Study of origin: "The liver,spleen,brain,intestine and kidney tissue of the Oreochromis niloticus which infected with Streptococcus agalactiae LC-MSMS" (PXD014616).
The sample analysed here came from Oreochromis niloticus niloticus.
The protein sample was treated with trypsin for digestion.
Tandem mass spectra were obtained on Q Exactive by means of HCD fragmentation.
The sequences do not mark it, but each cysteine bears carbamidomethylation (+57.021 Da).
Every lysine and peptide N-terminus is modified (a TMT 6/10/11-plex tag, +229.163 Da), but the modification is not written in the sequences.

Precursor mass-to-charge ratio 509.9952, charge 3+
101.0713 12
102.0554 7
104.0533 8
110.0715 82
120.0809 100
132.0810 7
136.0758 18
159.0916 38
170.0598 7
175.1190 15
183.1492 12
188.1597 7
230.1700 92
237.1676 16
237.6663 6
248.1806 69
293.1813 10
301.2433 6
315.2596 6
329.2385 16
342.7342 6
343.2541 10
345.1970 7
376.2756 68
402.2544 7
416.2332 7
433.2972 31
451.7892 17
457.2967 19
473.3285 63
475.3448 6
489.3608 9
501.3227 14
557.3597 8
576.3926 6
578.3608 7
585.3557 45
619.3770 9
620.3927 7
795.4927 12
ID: VQQPLLFPK, high, 99%
Mods: only the fixed ones
Error: +3.1 ppm
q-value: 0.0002
From protein: Jupiter microtubule associated homolog 1b (jpt1, A0A669ER43)
Protein positions: 85-93
Order not shown by the fragments: P4-L5
Annotation: Imm-Q at 101.0713 | Imm-F at 120.0809 | intact tag at 230.1700 | y2++ at 237.1676 | a1 at 301.2433 | b1 at 329.2385 | y1 at 376.2756 | b2 at 457.2967 | y2 at 473.3285 | a3 at 557.3597 | b3 at 585.3557 | y3 at 620.3927 | b5 at 795.4927